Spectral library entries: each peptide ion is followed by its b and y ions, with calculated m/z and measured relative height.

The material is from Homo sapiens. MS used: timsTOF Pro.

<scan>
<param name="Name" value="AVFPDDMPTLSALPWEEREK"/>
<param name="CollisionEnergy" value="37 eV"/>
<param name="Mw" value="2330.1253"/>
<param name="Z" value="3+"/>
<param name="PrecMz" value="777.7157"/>
<mz_values>318.181 415.234 432.257 487.241 530.261 543.783 561.299 645.288 690.342 776.328 778.409 843.930 876.421 901.443 958.957 973.474 1007.483 1081.017 1086.558 1157.595 1244.627 1357.711 1458.759</mz_values>
<intensity_values>0.61 0.19 0.32 1.00 0.76 0.81 0.54 0.25 0.67 0.37 0.58 0.45 0.56 0.66 0.52 0.60 0.68 0.40 0.34 0.32 0.09 0.46 0.17</intensity_values>
<assignment>"b3" "b4" "y3" "y7(2+)" "b5" "y8(2+)" "y4" "b6" "y5" "b7" "y13(2+)" "y14(2+)" "y6" "y15(2+)" "y16(2+)" "y7" "y17(2+)" "y18(2+)" "y8" "y9" "y10" "y11" "y12"</assignment>
</scan>

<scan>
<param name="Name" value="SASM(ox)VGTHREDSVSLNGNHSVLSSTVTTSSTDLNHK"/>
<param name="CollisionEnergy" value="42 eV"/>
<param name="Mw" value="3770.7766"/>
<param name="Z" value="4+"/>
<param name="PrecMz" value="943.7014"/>
<mz_values>398.215 472.224 492.212 511.299 552.270 594.259 650.281 727.373 787.367 814.405 845.436 872.900 901.437 1002.485 1103.533 1202.601 1235.075 1293.144 1303.649 1335.133</mz_values>
<intensity_values>0.64 0.72 0.71 0.75 0.97 1.00 0.78 0.75 0.69 0.10 0.91 0.72 0.56 0.43 0.58 0.57 0.90 0.72 0.39 0.91</intensity_values>
<assignment>"y3" "b9(2+)" "b5" "y4" "y10(2+)" "b11(2+)" "b7" "y6" "b15(2+)" "y7" "y16(2+)" "b17(2+)" "y8" "y9" "y10" "y11" "b24(2+)" "y25(2+)" "y12" "b26(2+)"</assignment>
</scan>

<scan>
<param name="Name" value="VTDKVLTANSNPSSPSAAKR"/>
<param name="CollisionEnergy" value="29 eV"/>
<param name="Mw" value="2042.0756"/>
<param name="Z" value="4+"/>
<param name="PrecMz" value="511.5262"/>
<mz_values>303.214 315.190 445.288 450.749 507.770 515.282 532.320 543.314 629.373 656.398 707.862 716.405 757.445 803.437 900.490</mz_values>
<intensity_values>0.39 0.64 1.00 0.91 0.60 0.52 0.50 0.53 0.81 0.69 0.65 0.48 0.31 0.52 0.53</intensity_values>
<assignment>"y2" "y6(2+)" "y4" "y9(2+)" "y10(2+)" "b10(2+)" "y5" "b5" "y6" "b6" "b14(2+)" "y7" "b7" "y8" "y9"</assignment>
</scan>

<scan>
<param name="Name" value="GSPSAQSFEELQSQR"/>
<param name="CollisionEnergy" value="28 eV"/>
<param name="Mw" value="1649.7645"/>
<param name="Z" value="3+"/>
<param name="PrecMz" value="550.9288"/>
<mz_values>329.146 390.210 518.268 528.241 631.352 760.395 889.437 1133.511</mz_values>
<intensity_values>0.87 1.00 0.82 0.94 0.87 0.19 0.72 0.63</intensity_values>
<assignment>"b4" "y3" "y4" "b6" "y5" "y6" "y7" "b11"</assignment>
</scan>

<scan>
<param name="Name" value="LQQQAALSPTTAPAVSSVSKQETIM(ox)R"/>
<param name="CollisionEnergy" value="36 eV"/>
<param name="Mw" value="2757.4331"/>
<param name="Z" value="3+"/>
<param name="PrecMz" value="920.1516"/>
<mz_values>370.208 640.341 753.425 774.906 840.457 921.482 959.999 1003.515 1095.575 1194.615</mz_values>
<intensity_values>0.80 0.62 0.39 0.60 0.89 0.49 0.84 1.00 0.87 0.60</intensity_values>
<assignment>"b3" "b6" "b7" "y14(2+)" "b8" "y7" "y18(2+)" "y19(2+)" "y21(2+)" "y10"</assignment>
</scan>

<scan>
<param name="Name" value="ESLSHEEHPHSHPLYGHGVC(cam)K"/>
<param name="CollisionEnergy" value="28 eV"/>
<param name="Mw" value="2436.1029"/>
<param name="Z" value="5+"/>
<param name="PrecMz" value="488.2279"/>
<mz_values>307.143 410.692 463.233 467.234 515.761 554.257 584.290 600.292 657.314 744.862 820.377 1030.514</mz_values>
<intensity_values>0.60 0.51 0.50 0.80 0.67 0.45 0.15 0.43 0.59 1.00 0.46 0.15</intensity_values>
<assignment>"y2" "y7(2+)" "y4" "y8(2+)" "y9(2+)" "b5" "y10(2+)" "y5" "y6" "y13(2+)" "y7" "y9"</assignment>
</scan>

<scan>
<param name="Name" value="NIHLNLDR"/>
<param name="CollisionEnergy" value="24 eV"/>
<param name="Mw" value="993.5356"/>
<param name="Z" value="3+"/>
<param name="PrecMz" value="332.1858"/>
<mz_values>228.134 290.146 365.193 384.212 403.230 517.273 630.357</mz_values>
<intensity_values>0.88 1.00 0.82 0.95 0.70 0.53 0.90</intensity_values>
<assignment>"b2" "y2" "b3" "y6(2+)" "y3" "y4" "y5"</assignment>
</scan>

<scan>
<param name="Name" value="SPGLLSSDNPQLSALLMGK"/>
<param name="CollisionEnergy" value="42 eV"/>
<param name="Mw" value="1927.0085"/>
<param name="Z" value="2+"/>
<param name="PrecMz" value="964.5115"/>
<mz_values>355.198 448.259 468.282 555.314 561.343 632.380 719.412 757.373 871.416 968.468 1057.607 1096.527 1460.741 1573.825</mz_values>
<intensity_values>0.41 1.00 0.24 0.48 0.38 0.48 0.43 0.20 0.35 0.31 0.34 0.30 0.38 0.17</intensity_values>
<assignment>"b4" "y4" "b5" "b6" "y5" "y6" "y7" "b8" "b9" "b10" "y10" "b11" "y14" "y15"</assignment>
</scan>

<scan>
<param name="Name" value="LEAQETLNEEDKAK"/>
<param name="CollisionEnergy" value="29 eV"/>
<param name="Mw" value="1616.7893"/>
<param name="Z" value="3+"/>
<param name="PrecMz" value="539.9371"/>
<mz_values>218.150 231.140 243.134 314.171 346.245 417.204 442.230 461.272 473.746 524.269 571.272 588.791 590.314 652.820 672.320 688.339 719.357 736.349 752.860 785.404 833.400 899.447 946.484 1047.532 1176.574</mz_values>
<intensity_values>0.60 0.41 0.70 0.33 0.47 0.28 0.65 0.50 0.54 0.48 0.21 0.98 0.46 0.54 0.17 0.90 0.95 0.45 0.37 0.31 1.00 0.11 0.24 0.60 0.22</intensity_values>
<assignment>"y2" "y4(2+)" "b2" "b3" "y3" "y7(2+)" "b4" "y4" "y8(2+)" "y9(2+)" "b5" "y10(2+)" "y5" "y11(2+)" "b6" "y12(2+)" "y6" "b13(2+)" "y13(2+)" "b7" "y7" "b8" "y8" "y9" "y10"</assignment>
</scan>